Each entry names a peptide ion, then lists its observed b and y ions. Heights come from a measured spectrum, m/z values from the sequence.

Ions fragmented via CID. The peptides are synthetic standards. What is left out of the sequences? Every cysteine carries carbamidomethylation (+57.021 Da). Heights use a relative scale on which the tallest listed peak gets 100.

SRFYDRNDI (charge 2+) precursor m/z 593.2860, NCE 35
244.140	2	b2
247.129	1	y2
259.140	1	y4^2
335.153	1	b5^2
361.172	1	y3
391.209	1	b3
398.185	1	y6^2
413.204	5	b6^2
470.225	6	b7^2
471.719	1	y7^2
517.273	20	y4
527.739	100	b8^2
549.770	2	y8^2
554.272	2	b4
632.300	2	y5
669.299	25	b5
795.363	3	y6
825.400	1	b6
939.443	1	b7
942.432	7	y7
1054.470	1	b8
1098.533	1	y8

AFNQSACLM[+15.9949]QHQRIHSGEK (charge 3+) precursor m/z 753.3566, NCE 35
210.608	1	y4^2
219.113	2	b2
276.155	1	y2
279.138	1	y5^2
333.156	4	b3
333.177	4	y3
413.730	1	y7^2
420.209	5	y4
461.214	4	b4
477.759	3	y8^2
546.289	6	y9^2
548.246	6	b5
557.268	4	y5
610.318	5	y10^2
619.283	4	b6
652.779	3	b11^2
683.836	5	y11^2
740.378	5	y12^2
779.314	2	b7
794.859	3	b13^2
820.393	31	y13^2
826.453	4	y7
851.401	2	b14^2
855.912	62	y14^2
892.398	3	b8
899.428	100	y15^2
919.930	7	b15^2
991.957	2	b17^2
1039.434	1	b9
1091.570	4	y9
1094.013	1	y18^2
1167.492	1	b10
1219.629	1	y10
1304.551	1	b11
1366.664	1	y11
1432.610	1	b12
1479.749	1	y12
1588.711	1	b13

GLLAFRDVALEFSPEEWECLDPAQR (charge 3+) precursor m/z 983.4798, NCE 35
284.197	1	b3
303.178	1	y2
350.193	2	y6^2
355.234	2	b4
374.215	3	y3
387.219	4	b7^2
430.208	3	y7^2
471.267	75	y4
472.272	12	b9^2
502.302	2	b5
586.294	35	y5
593.335	6	b11^2
652.290	9	y10^2
658.404	6	b6
699.378	10	y6
710.385	15	b13^2
716.812	5	y11^2
765.338	38	y12^2
773.430	14	b7
808.854	31	y13^2
823.433	6	b15^2
859.409	29	y7
872.499	13	b8
882.388	34	y14^2
943.536	33	b9
988.452	2	y8
1003.452	6	y16^2
1038.970	10	y17^2
1045.515	26	b18^2
1056.620	22	b10
1088.504	7	y18^2
1125.530	18	b19^2
1146.018	20	y19^2
1174.531	18	y9
1182.073	21	b20^2
1185.663	19	b11
1239.586	100	b21^2
1288.112	6	b22^2
1297.603	6	y21^2
1303.574	5	y10
1323.631	8	b23^2
1332.731	29	b12
1387.660	14	b24^2
1389.663	8	y23^2
1419.763	21	b13
1432.616	3	y11
1516.816	1	b14
1529.669	18	y12
1616.701	6	y13
1645.858	2	b15
1763.769	2	y14
1774.901	3	b16
1960.980	1	b17

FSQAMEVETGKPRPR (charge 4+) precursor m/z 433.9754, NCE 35
136.589	1	y2^2
143.429	1	y3^3
175.119	1	y1
214.640	1	y3^2
218.478	1	y5^3
235.108	9	b2
237.486	1	y6^3
263.166	1	y4^2
271.168	2	y7^3
314.182	2	y8^3
327.214	1	y5^2
347.205	22	y9^3
355.725	7	y6^2
363.166	2	b3
390.219	5	y10^3
406.248	29	y7^2
428.273	1	y3
433.899	1	y11^3
434.203	1	b4
470.770	50	y8^2
500.265	65	y13^3
520.304	37	y9^2
525.326	1	y4
529.275	100	y14^3
565.244	3	b5
584.825	22	y10^2
650.346	10	y11^2
653.311	1	b12^2
653.421	1	y5
685.864	14	y12^2
694.286	9	b6
710.442	1	y6
779.888	1	b14^2
793.355	1	b7
793.409	1	y14^2
811.490	1	y7
922.398	1	b8
940.532	1	y8

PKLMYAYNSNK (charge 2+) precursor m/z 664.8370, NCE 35
226.155	21	b2
261.156	2	y2
313.151	1	y5^2
317.175	1	b5^2
339.239	19	b3
348.188	4	y3
348.669	4	y6^2
352.694	1	b6^2
430.201	1	y7^2
434.225	1	b7^2
462.231	10	y4
470.280	17	b4
491.247	1	b8^2
552.263	1	y9^2
591.784	2	b10^2
616.311	37	y10^2
625.294	22	y5
633.343	24	b5
696.331	32	y6
704.380	17	b6
859.394	60	y7
867.443	13	b7
981.486	6	b8
990.435	60	y8
1068.518	5	b9
1103.519	100	y9
1182.561	6	b10
1231.614	2	y10

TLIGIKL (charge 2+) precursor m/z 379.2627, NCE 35
132.102	2	y1
215.139	46	b2
260.197	4	y2
272.197	3	y5^2
313.715	3	b6^2
328.223	11	b3
373.281	1	y3
385.245	1	b4
430.302	26	y4
498.329	5	b5
543.386	100	y5
626.424	6	b6
656.471	1	y6

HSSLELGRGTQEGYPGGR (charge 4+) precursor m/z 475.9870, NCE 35
145.085	1	y3^2
175.119	1	y1
193.611	28	y4^2
213.111	1	b4^2
225.098	1	b2
232.140	1	y2
275.143	2	y5^2
277.632	1	b5^2
289.162	6	y3
294.159	1	b8^3
303.653	1	y6^2
312.130	1	b3
313.167	1	b9^3
334.174	2	b6^2
368.175	1	y7^2
386.215	76	y4
389.535	1	b11^3
393.195	1	y11^3
412.202	1	y12^3
425.214	1	b4
432.549	8	b12^3
440.735	3	b8^2
449.897	2	y13^3
451.557	26	b13^3
492.911	1	y14^3
505.911	50	b14^3
519.770	1	b10^2
538.262	2	b15^3
549.278	4	y5
554.257	3	b5
557.269	1	b16^3
576.276	1	b17^3
583.799	7	b11^2
588.627	1	y17^3
589.289	1	y11^2
606.299	4	y6
617.800	2	y12^2
648.321	7	b12^2
667.341	1	b6
674.342	1	y13^2
676.831	100	b13^2
724.362	1	b7
735.342	1	y7
758.363	42	b14^2
863.401	1	y8
863.911	1	b17^2
880.464	1	b8
882.437	1	y17^2

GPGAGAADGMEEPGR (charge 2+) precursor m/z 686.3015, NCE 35
212.103	3	b3
232.140	1	y2
283.140	14	b4
329.193	67	y3
340.162	12	b5
388.174	1	y7^2
411.199	22	b6
445.687	5	y8^2
458.236	36	y4
481.206	2	y9^2
482.236	16	b7
516.724	1	y10^2
545.235	2	y11^2
580.754	7	y12^2
587.278	30	y5
597.263	45	b8
609.264	7	y13^2
654.284	10	b9
657.791	20	y14^2
718.319	15	y6
775.340	97	y7
785.325	10	b10
890.367	94	y8
914.367	23	b11
961.404	100	y9
1032.442	35	y10
1043.410	47	b12
1089.463	88	y11
1140.463	1	b13
1160.500	9	y12
1197.484	2	b14
1217.521	16	y13

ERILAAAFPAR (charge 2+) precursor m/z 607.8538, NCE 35
175.119	3	y1
246.156	1	y2
281.161	1	y5^2
286.151	8	b2
292.182	1	b5^2
343.209	6	y3
352.198	1	y7^2
363.219	1	b7^2
399.235	2	b3
436.753	1	b8^2
465.282	1	y9^2
485.279	1	b9^2
490.277	5	y4
512.319	2	b4
543.333	100	y10^2
561.314	7	y5
583.356	2	b5
632.352	12	y6
654.393	2	b6
703.389	14	y7
725.430	7	b7
816.473	14	y8
872.499	18	b8
929.557	21	y9
969.552	1	b9
1040.589	11	b10
1085.658	1	y10

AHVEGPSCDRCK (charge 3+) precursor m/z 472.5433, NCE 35
147.113	5	y1
209.103	25	b2
219.111	1	b4^2
232.126	9	y3^2
247.622	1	b5^2
289.639	3	y4^2
296.148	2	b6^2
307.143	1	y2
308.172	12	b3
339.664	7	b7^2
369.655	4	y5^2
413.171	2	y6^2
419.679	11	b8^2
437.214	16	b4
461.697	69	y7^2
494.236	8	b5
554.729	27	y9^2
578.271	3	y4
591.289	5	b6
604.263	100	y10^2
635.259	18	b11^2
678.321	5	b7
738.302	2	y5
838.351	1	b8
953.378	1	b9

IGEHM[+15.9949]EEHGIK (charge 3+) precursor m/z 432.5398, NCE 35
147.113	1	y1
171.113	2	b2
227.642	2	y4^2
260.197	1	y2
292.164	2	y5^2
300.155	1	b3
317.218	3	y3
356.685	1	y6^2
357.150	1	b6^2
421.671	8	b7^2
437.214	1	b4
454.277	3	y4
490.201	3	b8^2
498.732	11	y8^2
518.711	5	b9^2
563.253	9	y9^2
575.253	7	b10^2
583.320	9	y5
584.250	5	b5
591.764	100	y10^2
712.362	1	y6
713.292	2	b6
842.335	1	b7
859.398	1	y7
996.457	1	y8
1036.415	1	b9